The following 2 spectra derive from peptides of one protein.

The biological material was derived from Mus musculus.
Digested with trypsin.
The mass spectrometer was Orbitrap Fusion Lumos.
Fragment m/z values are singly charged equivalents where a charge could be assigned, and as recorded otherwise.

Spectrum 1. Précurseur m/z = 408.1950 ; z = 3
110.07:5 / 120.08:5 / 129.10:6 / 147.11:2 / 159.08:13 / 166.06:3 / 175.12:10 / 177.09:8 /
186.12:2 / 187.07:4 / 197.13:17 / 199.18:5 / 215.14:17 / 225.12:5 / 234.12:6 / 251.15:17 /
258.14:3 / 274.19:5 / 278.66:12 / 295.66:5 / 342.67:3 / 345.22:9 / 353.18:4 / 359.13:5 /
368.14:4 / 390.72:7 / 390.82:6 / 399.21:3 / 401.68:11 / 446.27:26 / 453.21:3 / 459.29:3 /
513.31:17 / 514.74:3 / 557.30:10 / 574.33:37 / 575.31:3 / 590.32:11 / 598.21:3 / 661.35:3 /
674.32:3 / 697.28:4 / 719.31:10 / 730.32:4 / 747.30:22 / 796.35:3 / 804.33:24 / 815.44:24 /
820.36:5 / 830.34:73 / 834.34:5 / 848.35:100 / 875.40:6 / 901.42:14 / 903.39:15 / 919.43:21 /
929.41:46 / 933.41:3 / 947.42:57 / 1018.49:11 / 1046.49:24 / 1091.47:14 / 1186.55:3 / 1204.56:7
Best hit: LHDEDHTVVAS
Match confidence: very strong, 99%
Assigned peaks:
177.09,y2
251.15,b2
747.30,b6
848.35,b7
947.42,b8
1046.49,b9
159.08,y2-H2O
258.14,y3-H2O
1091.47,y10-H2O
830.34,b7-H2O
929.41,b8-H2O
514.74,b9-H2O²⁺
719.31,a6
820.36,a7
919.43,a8
1018.49,a9
453.21,int(DHTV)
110.07,immonium H

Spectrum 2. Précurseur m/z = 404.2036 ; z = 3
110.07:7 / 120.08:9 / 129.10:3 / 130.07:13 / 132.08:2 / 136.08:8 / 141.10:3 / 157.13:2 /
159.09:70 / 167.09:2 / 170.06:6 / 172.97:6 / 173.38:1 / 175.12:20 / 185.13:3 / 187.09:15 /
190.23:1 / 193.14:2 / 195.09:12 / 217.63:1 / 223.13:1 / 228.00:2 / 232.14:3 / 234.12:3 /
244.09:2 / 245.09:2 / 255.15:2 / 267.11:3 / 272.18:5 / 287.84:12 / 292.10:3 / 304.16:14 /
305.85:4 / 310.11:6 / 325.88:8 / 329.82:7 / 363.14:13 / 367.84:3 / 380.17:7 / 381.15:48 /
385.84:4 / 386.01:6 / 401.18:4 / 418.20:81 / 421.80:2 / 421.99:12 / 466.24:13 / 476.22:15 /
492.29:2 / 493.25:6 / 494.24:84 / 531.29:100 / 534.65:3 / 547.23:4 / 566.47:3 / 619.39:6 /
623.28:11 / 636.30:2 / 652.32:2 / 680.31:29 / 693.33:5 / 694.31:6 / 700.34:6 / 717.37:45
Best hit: HGN[Deamidated]ALWLNER
Match confidence: very strong, 99%
Assigned peaks:
175.12,y1
304.16,y2
418.20,y3
531.29,y4
717.37,y5
195.09,b2
310.11,b3
381.15,b4
494.24,b5
680.31,b6
401.18,y3-NH3
700.34,y5-NH3
292.10,b3-H2O
363.14,b4-H2O
476.22,b5-H2O
167.09,a2
466.24,a5
652.32,a6
157.13,int(AL-CO)
185.13,int(AL)
244.09,int(NE)
110.07,immonium H
159.09,immonium W

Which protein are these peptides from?
Propionyl-CoA carboxylase alpha chain, mitochondrial (Pcca, Q91ZA3).

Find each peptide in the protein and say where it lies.
HGNALWLNER (275-284), LHDEDHTVVAS (561-571).

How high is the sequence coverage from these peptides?
3% coverage, from 21 of 724 residues.